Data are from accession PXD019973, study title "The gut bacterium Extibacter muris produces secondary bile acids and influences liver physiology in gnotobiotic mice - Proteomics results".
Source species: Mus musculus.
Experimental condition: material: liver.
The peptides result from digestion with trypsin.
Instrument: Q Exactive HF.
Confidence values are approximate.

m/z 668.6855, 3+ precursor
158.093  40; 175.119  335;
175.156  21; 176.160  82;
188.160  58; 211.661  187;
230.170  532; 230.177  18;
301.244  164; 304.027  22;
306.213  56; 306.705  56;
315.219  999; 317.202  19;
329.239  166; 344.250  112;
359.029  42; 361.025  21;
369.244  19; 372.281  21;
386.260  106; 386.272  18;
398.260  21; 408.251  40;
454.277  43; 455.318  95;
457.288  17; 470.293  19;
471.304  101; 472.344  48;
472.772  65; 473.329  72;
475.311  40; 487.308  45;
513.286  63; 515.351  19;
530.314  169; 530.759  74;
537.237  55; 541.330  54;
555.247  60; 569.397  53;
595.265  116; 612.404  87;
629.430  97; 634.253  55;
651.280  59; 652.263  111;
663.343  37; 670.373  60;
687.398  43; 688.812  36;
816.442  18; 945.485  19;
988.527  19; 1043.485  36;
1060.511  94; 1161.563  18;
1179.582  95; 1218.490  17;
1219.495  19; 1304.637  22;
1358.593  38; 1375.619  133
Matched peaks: y1 175.119 | y3 629.430 | y3++ 315.219 | y5++ 408.251 | y6++ 472.772 | b1 386.272 | b4 687.398 | b5 816.442 | b6 945.485 | b7 1060.511 | b7++ 530.759 | b10 1375.619 | y1-NH3 158.093 | y2-NH3 515.351 | y3-NH3 612.404 | y3-NH3++ 306.705 | b2-NH3 470.293 | b3-NH3 541.330 | b4-NH3 670.373 | b7-NH3 1043.485 | b10-NH3 1358.593 | int(PK(+229.16)) 455.318 | whole tag 230.170
Match: (+229.16)-RTAEEEDEADPK(+229.16)R
ID confidence: 0.99
Elemental formula: C77[13C]8H140N22[15N]2O31; Explained intensity: 54%; Bonds covered: 8 of 12; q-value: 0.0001; Protein: Parathymosin (Ptms, Q9D0J8); Location: 80-92; Protein's organism: Mus musculus; Observed mass: 2003.035 Da